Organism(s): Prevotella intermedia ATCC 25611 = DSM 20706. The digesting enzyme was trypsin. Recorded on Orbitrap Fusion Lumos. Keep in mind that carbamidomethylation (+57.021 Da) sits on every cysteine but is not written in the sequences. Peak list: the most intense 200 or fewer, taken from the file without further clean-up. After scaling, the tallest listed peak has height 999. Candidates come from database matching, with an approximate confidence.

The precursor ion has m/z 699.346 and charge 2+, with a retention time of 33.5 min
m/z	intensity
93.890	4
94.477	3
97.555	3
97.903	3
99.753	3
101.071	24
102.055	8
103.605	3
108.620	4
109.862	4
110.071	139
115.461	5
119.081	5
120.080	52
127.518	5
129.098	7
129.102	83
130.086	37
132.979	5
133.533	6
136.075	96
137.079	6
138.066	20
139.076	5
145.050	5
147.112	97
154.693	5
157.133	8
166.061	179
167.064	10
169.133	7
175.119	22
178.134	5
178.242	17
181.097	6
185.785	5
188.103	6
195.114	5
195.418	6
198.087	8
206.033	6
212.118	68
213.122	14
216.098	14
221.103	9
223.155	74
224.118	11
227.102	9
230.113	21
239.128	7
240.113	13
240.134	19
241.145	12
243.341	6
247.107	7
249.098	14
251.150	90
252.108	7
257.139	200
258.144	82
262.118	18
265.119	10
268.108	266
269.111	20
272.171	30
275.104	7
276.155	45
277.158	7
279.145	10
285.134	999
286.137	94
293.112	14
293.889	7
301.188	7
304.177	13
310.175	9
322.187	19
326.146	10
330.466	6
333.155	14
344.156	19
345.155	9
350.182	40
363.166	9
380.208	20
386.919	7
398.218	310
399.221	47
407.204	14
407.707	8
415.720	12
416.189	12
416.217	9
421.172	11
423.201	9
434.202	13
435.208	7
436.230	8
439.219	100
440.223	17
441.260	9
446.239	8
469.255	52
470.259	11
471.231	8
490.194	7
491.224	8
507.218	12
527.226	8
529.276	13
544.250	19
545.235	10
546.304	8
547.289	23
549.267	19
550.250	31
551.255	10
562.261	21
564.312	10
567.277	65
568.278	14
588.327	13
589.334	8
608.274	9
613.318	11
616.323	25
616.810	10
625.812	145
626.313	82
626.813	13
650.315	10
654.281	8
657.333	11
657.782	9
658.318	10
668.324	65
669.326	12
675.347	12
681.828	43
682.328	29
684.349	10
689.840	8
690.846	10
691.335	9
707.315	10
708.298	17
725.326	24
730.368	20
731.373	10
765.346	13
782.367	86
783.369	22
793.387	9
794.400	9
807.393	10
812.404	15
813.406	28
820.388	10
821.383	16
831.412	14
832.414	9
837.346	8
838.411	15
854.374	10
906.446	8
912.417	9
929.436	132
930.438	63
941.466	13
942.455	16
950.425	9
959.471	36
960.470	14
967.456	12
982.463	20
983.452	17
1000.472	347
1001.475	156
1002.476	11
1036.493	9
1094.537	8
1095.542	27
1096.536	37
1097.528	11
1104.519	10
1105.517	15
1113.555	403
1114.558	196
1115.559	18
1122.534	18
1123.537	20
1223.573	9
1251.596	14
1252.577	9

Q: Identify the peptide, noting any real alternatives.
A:
1. FHLAFNTQYEK (almost certain, 99%)

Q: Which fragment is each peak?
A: [(147.112, "y1"), (276.155, "y2"), (439.219, "y3"), (567.277, "y4"), (668.324, "y5"), (782.367, "y6"), (929.436, "y7"), (1000.472, "y8"), (1113.555, "y9"), (625.812, "y10++"), (285.134, "b2"), (398.218, "b3"), (469.255, "b4"), (616.323, "b5"), (730.368, "b6"), (831.412, "b7"), (959.471, "b8"), (1122.534, "b9"), (129.102, "y1-H2O"), (130.086, "y1-NH3"), (258.144, "y2-H2O"), (549.267, "y4-H2O"), (550.250, "y4-NH3"), (650.315, "y5-H2O"), (765.346, "y6-NH3"), (982.463, "y8-H2O"), (983.452, "y8-NH3"), (1095.542, "y9-H2O"), (1096.536, "y9-NH3"), (616.810, "y10-H2O++"), (380.208, "b3-H2O"), (813.406, "b7-H2O"), (407.204, "b7-H2O++"), (941.466, "b8-H2O"), (942.455, "b8-NH3"), (471.231, "b8-H2O++"), (1104.519, "b9-H2O"), (1105.517, "b9-NH3"), (257.139, "a2"), (441.260, "a4"), (588.327, "a5"), (1094.537, "a9"), (188.103, "internal-NT-CO"), (198.087, "internal-NT-H2O"), (216.098, "internal-NT"), (223.155, "internal-HL-CO"), (230.113, "internal-TQ"), (251.150, "internal-HL"), (262.118, "internal-FN"), (265.119, "internal-YE-CO"), (275.104, "internal-YE-H2O"), (293.112, "internal-YE"), (322.187, "internal-HLA"), (326.146, "internal-NTQ-H2O"), (333.155, "internal-AFN"), (344.156, "internal-NTQ"), (345.155, "internal-FNT-H2O"), (363.166, "internal-FNT"), (421.172, "internal-QYE"), (434.202, "internal-AFNT"), (446.239, "internal-LAFN"), (491.224, "internal-FNTQ"), (507.218, "internal-NTQY"), (101.071, "immonium Q"), (102.055, "immonium E"), (110.071, "immonium H"), (120.080, "immonium F"), (136.075, "immonium Y"), (137.079, "immonium Y isotope"), (277.158, "y2 isotope"), (286.137, "b2 isotope"), (399.221, "b3 isotope"), (407.707, "b7-H2O++ isotope"), (435.208, "internal-AFNT isotope"), (440.223, "y3 isotope"), (470.259, "b4 isotope"), (551.255, "y4-NH3 isotope"), (568.278, "y4 isotope"), (589.334, "a5 isotope"), (626.313, "y10++ isotope"), (626.813, "y10++ 2nd isotope"), (669.326, "y5 isotope"), (731.373, "b6 isotope"), (783.369, "y6 isotope"), (832.414, "b7 isotope"), (930.438, "y7 isotope"), (960.470, "b8 isotope"), (1001.475, "y8 isotope"), (1002.476, "y8 2nd isotope"), (1114.558, "y9 isotope"), (1115.559, "y9 2nd isotope"), (1123.537, "b9 isotope")]

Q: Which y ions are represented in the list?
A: y1, y2, y3, y4, y5, y6, y7, y8, y9 and y10.

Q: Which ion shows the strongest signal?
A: The annotation at m/z 285.134 is b2, which stands for the first 2 residues (FH), charge 1+.

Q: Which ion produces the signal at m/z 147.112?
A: The peak at m/z 147.112 is assigned to y1, which represents the last residue (K), charge 1+.